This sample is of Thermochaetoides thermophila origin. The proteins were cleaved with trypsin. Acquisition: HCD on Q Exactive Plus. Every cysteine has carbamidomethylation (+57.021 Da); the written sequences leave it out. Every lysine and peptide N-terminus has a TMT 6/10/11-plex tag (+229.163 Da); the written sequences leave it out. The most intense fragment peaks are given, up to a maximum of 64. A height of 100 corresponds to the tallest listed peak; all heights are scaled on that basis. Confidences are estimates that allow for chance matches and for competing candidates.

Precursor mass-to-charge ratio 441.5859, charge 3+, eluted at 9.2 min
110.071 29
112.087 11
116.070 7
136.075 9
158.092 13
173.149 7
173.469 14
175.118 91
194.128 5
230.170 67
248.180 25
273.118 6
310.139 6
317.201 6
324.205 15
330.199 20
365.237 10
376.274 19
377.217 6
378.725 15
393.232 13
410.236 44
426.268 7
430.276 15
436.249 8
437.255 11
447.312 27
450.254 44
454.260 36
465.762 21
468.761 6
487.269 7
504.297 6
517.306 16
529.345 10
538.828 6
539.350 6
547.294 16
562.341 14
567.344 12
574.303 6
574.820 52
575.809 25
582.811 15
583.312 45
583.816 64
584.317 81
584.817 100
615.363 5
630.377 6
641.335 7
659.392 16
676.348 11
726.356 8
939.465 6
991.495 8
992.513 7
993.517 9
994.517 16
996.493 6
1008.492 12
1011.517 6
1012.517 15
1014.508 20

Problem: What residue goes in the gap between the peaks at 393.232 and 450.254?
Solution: The difference is 57.022, which corresponds to glycine (G), residue mass 57.021.

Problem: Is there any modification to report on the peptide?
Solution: Nope.

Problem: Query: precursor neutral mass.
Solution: Using (m/z − 1.00728) × 3, the mass is 1321.736 Da.

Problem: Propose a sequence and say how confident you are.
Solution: YGPEKDR
Estimated probability: 98%

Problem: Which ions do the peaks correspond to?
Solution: [(112.087, "imm R-NH3"), (136.075, "imm Y"), (158.092, "y1-NH3"), (175.118, "y1"), (230.170, "tag ion"), (273.118, "y2-NH3"), (324.205, "y3^2"), (365.237, "a1"), (393.232, "b1"), (437.255, "y5^2"), (450.254, "b2"), (465.762, "y6^2"), (517.306, "b5^2"), (574.820, "b6^2"), (630.377, "y3-NH3"), (676.348, "b4")]

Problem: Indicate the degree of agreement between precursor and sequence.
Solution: Theory gives m/z 441.5871; the error is then -2.8 ppm.